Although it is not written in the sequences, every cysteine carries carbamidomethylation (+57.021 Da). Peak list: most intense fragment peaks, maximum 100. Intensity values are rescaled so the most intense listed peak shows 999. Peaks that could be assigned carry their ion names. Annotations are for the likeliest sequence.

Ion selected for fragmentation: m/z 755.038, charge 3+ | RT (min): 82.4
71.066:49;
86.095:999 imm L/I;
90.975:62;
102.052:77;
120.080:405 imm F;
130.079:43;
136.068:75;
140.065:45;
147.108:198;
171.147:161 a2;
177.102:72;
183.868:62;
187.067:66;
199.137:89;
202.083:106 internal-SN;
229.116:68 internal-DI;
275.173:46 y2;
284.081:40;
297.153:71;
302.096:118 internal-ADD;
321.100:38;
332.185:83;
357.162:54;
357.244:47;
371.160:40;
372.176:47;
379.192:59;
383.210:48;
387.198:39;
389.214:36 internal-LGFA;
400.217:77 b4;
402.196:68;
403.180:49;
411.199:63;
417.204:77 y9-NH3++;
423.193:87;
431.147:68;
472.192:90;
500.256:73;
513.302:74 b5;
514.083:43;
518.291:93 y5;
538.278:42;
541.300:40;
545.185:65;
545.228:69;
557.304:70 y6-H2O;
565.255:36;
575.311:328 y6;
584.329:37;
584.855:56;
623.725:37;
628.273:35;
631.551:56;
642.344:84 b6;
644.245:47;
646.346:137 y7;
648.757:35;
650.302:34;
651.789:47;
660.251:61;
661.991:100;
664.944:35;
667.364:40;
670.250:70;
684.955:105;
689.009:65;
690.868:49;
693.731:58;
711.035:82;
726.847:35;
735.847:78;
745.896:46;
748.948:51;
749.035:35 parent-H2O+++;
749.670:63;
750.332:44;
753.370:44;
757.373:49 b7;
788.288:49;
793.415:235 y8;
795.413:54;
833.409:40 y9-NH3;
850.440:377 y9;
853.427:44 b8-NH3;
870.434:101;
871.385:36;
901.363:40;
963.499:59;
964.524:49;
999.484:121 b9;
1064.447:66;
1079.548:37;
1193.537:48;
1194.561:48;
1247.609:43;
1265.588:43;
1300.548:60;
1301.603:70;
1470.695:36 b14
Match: VVSNLEDIEADDLGFAGSVGQK (near certain)
Modified residues: none
Molecular formula: C97H155N25O37
Monoisotopic mass: 2262.1016 Da
Bond coverage: 11 of 21
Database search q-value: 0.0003
Residues whose order the peaks leave open: V1-N4, I8-E9, A10-L13, S18-G20, Q21-K22

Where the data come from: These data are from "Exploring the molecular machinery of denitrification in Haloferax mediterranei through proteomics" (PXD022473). The biological source of the sample is Haloferax mediterranei ATCC 33500. The sample was digested using trypsin. Peptides were fragmented with CID.